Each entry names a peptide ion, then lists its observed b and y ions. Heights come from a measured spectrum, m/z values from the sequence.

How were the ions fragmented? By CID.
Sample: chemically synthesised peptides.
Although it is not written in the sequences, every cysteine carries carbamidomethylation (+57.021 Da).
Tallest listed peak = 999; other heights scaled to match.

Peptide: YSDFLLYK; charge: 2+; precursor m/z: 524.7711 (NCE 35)
251.103/192 b_2
310.176/166 y_2
366.130/64 b_3
423.260/154 y_3
513.198/64 b_4
536.344/102 y_4
626.282/51 b_5
683.413/192 y_5
739.366/90 b_6
798.440/999 y_6
885.472/435 y_7
902.429/128 b_7

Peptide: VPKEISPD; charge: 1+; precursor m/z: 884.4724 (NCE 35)
325.223/40 b_3
454.266/100 b_4
567.350/340 b_5
654.382/999 b_6
688.351/260 y_6
751.435/60 b_7
785.404/70 y_7

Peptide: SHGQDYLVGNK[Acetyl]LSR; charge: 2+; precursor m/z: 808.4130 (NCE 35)
262.151/40 y_2
282.120/30 b_3
375.235/50 y_3
410.178/130 b_4
525.205/190 b_5
545.341/90 y_4
603.828/10 y_10++
621.299/20 b_11++
659.383/110 y_5
688.269/200 b_6
696.367/30 y_12++
716.405/999 y_6
721.357/10 b_13++
764.897/200 y_13++
801.353/210 b_7
815.473/400 y_7
900.421/619 b_8
928.557/310 y_8
957.442/110 b_9
1071.485/150 b_10
1091.621/430 y_9
1206.648/260 y_10
1241.591/70 b_11
1334.706/110 y_11
1354.675/70 b_12
1391.728/769 y_12
1441.707/60 b_13

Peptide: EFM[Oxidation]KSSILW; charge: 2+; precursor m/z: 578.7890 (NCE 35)
205.097/999 y_1
277.118/220 b_2
318.181/779 y_2
420.202/17 b_7++
424.154/34 b_3
431.265/85 y_3
440.733/51 y_7++
476.744/203 b_8++
514.268/68 y_8++
518.297/68 y_4
552.249/51 b_4
605.329/68 y_5
639.281/51 b_5
733.424/186 y_6
839.397/203 b_7
880.460/102 y_7
952.481/643 b_8

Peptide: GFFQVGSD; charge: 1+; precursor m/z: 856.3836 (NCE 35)
352.166/60 b_3
377.167/40 y_4
480.224/180 b_4
505.225/120 y_5
579.293/999 b_5
636.314/400 b_6
652.294/210 y_6
723.346/739 b_7
799.362/130 y_7

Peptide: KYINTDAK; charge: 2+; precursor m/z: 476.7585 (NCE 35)
147.113/20 y_1
218.150/589 y_2
274.637/40 y_5++
292.166/30 b_2
405.250/30 b_3
412.711/10 y_7++
434.225/20 y_4
548.267/80 y_5
661.352/280 y_6
735.367/999 b_6
806.404/60 b_7
824.415/579 y_7

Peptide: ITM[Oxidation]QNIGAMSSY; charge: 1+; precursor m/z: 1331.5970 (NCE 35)
487.186/30 y_4
490.233/50 b_4
558.223/30 y_5
604.276/310 b_5
615.244/50 y_6
717.360/659 b_6
728.328/220 y_7
774.381/90 b_7
842.371/160 y_8
845.419/559 b_8
970.430/130 y_9
976.459/999 b_9
1063.491/410 b_10
1117.465/210 y_10
1150.523/519 b_11
1218.513/40 y_11

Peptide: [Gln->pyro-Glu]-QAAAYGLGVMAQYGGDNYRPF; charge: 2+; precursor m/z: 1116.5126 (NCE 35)
325.151/50 b_4
419.240/350 y_3
488.214/240 b_5
545.235/500 b_6
582.303/150 y_4
658.320/440 b_7
696.346/180 y_5
715.341/589 b_8
787.856/40 y_14++
811.373/120 y_6
814.409/999 b_9
844.398/20 y_15++
868.395/310 y_7
872.909/360 y_16++
925.416/949 y_8
945.450/470 b_10
954.441/689 y_17++
985.447/210 b_19++
989.959/280 y_18++
1016.487/320 b_11
1025.478/190 y_19++
1033.973/20 b_20++
1088.480/879 y_9
1144.546/70 b_12
1216.538/380 y_10
1287.575/589 y_11
1307.609/779 b_13
1364.630/80 b_14
1418.616/689 y_12
1421.652/50 b_15
1517.684/60 y_13
1536.679/30 b_16
1574.706/310 y_14
1650.722/40 b_17
1687.790/30 y_15
1744.811/90 y_16
1813.785/350 b_18
1969.886/559 b_19

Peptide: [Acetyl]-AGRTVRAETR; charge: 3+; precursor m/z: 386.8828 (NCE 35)
175.119/70 y_1
214.616/10 b_4++
238.627/20 y_4++
276.167/849 y_2
316.677/20 y_5++
327.178/50 b_3
342.201/290 b_6++
366.212/100 y_6++
377.720/50 b_7++
405.209/50 y_3
416.735/210 y_7++
428.225/450 b_4
442.241/999 b_8++
476.246/190 y_4
492.765/140 b_9++
494.786/30 y_8++
527.294/60 b_5
754.432/30 b_7

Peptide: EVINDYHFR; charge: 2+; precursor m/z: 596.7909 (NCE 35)
175.119/90 y_1
229.118/160 b_2
311.658/20 y_4++
322.187/220 y_2
342.202/70 b_3
369.172/100 y_5++
426.193/220 y_6++
436.201/30 b_7++
456.245/50 b_4
459.246/240 y_3
482.735/999 y_7++
509.735/80 b_8++
532.270/210 y_8++
571.272/90 b_5
622.310/300 y_4
734.336/30 b_6
737.337/250 y_5
851.379/490 y_6
871.394/110 b_7
964.464/240 y_7
1018.463/150 b_8

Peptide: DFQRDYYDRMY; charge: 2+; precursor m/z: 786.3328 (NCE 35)
469.223/290 y_3
547.262/60 b_4
584.250/30 y_4
591.256/20 y_8++
630.276/160 b_9++
655.285/30 y_9++
662.289/170 b_5
695.796/60 b_10++
728.819/999 y_10++
747.313/60 y_5
825.353/20 b_6
910.376/200 y_6
988.416/90 b_7
1025.403/60 y_7
1103.443/280 b_8

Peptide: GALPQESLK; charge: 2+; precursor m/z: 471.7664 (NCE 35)
147.113/20 y_1
242.150/250 b_3
260.197/20 y_2
347.229/20 y_3
351.195/659 y_6++
407.737/549 y_7++
443.256/30 y_8++
596.304/10 b_6
604.330/20 y_5
683.336/10 b_7
701.383/999 y_6
796.420/40 b_8
814.467/50 y_7